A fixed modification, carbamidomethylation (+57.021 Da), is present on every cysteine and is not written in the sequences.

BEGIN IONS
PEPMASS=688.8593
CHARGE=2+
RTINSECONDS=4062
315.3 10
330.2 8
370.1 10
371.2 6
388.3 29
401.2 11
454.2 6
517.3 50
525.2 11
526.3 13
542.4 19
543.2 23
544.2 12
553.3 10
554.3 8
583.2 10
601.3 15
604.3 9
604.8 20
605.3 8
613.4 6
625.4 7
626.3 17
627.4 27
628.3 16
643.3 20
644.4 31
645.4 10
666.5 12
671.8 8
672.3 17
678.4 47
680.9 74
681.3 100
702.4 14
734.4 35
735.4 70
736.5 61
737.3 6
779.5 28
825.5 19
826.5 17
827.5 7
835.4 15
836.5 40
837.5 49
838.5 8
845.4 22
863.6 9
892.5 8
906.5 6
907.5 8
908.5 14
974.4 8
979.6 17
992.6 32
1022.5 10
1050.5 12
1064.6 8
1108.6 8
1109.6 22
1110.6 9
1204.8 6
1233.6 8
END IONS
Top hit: AVVSNATPFDTVR - 90%
Mods: none | Monoisotopic mass: 1375.7096 Da | Error: -4.0 ppm | Matched intensity: 11% | Cleavages seen: 3 of 12 | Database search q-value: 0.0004 | Protein: Prolycopene isomerase (crtISO, A0A2D2AH26) | Residues: 390-402 | Neutral mass: 1375.704 Da
Ions assigned:
| m/z | ion |
|---|---|
| 454.2 | b5-NH3 |
| 525.2 | b6-NH3 |
| 542.4 | b6 |
| 625.4 | b7-H2O |
| 626.3 | b7-NH3 |
| 643.3 | b7 |
| 734.4 | y6 |
| 835.4 | y7 |
| 906.5 | y8 |
| 974.4 | a10 |

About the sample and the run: The sample material stems from Prymnesium parvum. Sample conditions: strain: 12B1; material: lyophilized cell pellet; extract: tryptic peptides (urea/SDS lysate). Digestion was done with trypsin. How were the spectra acquired? On Orbitrap Fusion, using CID. Fragment m/z values are accurate only to about 0.5.